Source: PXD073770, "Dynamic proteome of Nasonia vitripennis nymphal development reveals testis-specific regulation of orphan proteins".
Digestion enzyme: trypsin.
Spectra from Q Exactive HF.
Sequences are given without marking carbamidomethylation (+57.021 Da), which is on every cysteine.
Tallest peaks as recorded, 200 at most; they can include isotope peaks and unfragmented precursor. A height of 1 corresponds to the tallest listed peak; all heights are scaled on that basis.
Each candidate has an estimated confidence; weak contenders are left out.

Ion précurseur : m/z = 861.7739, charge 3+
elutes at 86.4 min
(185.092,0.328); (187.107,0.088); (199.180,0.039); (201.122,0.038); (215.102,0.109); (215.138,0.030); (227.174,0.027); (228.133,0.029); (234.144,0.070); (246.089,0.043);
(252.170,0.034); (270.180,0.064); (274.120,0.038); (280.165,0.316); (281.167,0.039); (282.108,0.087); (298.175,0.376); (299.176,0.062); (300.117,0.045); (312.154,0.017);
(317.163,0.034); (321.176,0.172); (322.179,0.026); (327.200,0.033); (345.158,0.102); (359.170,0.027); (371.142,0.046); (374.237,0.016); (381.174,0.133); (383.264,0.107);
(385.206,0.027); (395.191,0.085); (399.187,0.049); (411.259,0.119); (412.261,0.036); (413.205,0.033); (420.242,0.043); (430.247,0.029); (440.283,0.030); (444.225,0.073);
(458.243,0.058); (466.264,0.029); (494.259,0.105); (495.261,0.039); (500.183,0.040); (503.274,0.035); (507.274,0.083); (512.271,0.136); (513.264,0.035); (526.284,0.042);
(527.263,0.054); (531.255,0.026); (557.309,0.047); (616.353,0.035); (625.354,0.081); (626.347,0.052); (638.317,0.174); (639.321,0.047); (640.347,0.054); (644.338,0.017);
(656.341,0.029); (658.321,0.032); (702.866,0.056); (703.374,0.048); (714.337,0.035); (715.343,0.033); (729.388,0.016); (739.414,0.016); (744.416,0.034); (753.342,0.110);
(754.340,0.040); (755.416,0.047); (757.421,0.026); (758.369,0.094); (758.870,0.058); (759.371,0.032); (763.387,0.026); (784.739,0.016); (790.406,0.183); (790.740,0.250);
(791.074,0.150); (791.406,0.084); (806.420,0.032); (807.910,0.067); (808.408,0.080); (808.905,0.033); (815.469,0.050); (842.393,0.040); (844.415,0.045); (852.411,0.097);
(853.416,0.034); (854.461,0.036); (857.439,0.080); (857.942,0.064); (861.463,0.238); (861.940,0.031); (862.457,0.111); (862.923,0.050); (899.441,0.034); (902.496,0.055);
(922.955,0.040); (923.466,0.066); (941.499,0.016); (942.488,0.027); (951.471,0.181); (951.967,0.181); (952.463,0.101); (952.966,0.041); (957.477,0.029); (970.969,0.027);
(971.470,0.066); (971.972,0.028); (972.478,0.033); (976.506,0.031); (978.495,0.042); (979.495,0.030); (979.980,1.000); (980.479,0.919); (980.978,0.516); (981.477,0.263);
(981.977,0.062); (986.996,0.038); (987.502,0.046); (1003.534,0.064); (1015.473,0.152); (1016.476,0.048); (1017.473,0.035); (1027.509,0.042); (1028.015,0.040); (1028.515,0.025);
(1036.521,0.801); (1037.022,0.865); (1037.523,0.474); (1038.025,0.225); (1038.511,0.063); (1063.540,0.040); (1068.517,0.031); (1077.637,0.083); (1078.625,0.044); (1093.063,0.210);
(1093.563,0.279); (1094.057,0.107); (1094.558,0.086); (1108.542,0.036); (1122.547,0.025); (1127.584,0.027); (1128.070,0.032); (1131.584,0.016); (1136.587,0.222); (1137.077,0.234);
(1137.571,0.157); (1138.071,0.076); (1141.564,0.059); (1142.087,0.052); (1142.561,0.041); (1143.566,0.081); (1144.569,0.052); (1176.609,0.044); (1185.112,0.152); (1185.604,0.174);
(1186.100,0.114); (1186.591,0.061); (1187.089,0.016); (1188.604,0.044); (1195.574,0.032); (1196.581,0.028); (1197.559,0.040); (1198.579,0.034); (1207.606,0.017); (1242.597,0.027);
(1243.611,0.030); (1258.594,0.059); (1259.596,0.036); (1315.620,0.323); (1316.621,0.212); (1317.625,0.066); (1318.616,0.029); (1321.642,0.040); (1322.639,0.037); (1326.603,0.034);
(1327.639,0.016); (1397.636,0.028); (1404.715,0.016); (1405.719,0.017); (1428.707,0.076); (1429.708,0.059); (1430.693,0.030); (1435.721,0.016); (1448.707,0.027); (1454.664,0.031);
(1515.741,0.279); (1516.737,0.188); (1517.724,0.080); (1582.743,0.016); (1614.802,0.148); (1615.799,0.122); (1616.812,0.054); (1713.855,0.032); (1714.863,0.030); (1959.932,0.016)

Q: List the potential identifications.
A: VDPSIIGGMVVSIGDKYVDMSVSSK (confidence 0.99)

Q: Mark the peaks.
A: 185.092 = int PS | 187.107 = a2 | 199.180 = int II-28 | 201.122 = int SI | 215.102 = b2 | 227.174 = int II | 228.133 = int IGG | 234.144 = y2 | 246.089 = int GGM | 280.165 = int PSI-18 | 281.167 = int PSI-18 13C | 282.108 = int DPS-18 | 298.175 = int PSI | 299.176 = int PSI 13C | 300.117 = int DPS | 312.154 = b3 | 321.176 = y3 | 322.179 = y3 13C | 345.158 = int GGMV | 381.174 = b4-18 | 399.187 = b4 | 411.259 = int PSII | 412.261 = int PSII 13C | 413.205 = int DPSI | 420.242 = y4 | 494.259 = b5-18 | 495.261 = b5-18 13C | 507.274 = y5 | 512.271 = b5 | 625.354 = b6 | 638.317 = y6 | 639.321 = y6 13C | 658.321 = y12(2+) | 753.342 = y7 | 754.340 = y7 13C | 758.369 = y14(2+) | 758.870 = y14(2+) 13C | 759.371 = y14(2+) 13C2 | 790.406 = y23(3+) | 790.740 = y23(3+) 13C | 791.074 = y23(3+) 13C2 | 791.406 = y23(3+) 13C3 | 807.910 = y15(2+) | 808.408 = y15(2+) 13C | 808.905 = y15(2+) 13C2 | 852.411 = y8 | 853.416 = y8 13C | 857.439 = y16(2+) | 857.942 = y16(2+) 13C | 922.955 = y17(2+) | 951.471 = y18(2+) | 951.967 = y18(2+) 13C | 952.463 = y18(2+) 13C2 | 952.966 = y18(2+) 13C3 | 970.969 = y19-18(2+) | 971.470 = y19-17(2+) | 971.972 = y19-17(2+) 13C | 972.478 = y19-17(2+) 13C2 | 979.980 = y19(2+) | 980.479 = y19(2+) 13C | 980.978 = y19(2+) 13C2 | 981.477 = y19(2+) 13C3 | 1015.473 = y9 | 1016.476 = y9 13C | 1017.473 = y9 13C2 | 1027.509 = y20-18(2+) | 1028.015 = y20-18(2+) 13C | 1028.515 = y20-18(2+) 13C2 | 1036.521 = y20(2+) | 1037.022 = y20(2+) 13C | 1037.523 = y20(2+) 13C2 | 1038.025 = y20(2+) 13C3 | 1093.063 = y21(2+) | 1093.563 = y21(2+) 13C | 1094.057 = y21(2+) 13C2 | 1094.558 = y21(2+) 13C3 | 1127.584 = y22-18(2+) | 1128.070 = y22-17(2+) | 1136.587 = y22(2+) | 1143.566 = y10 | 1144.569 = y10 13C | 1185.112 = y23(2+) | 1185.604 = y23(2+) 13C | 1186.100 = y23(2+) 13C2 | 1186.591 = y23(2+) 13C3 | 1258.594 = y11 | 1259.596 = y11 13C | 1315.620 = y12 | 1316.621 = y12 13C | 1317.625 = y12 13C2 | 1428.707 = y13 | 1429.708 = y13 13C | 1515.741 = y14 | 1516.737 = y14 13C | 1614.802 = y15 | 1615.799 = y15 13C | 1616.812 = y15 13C2 | 1713.855 = y16 | 1714.863 = y16 13C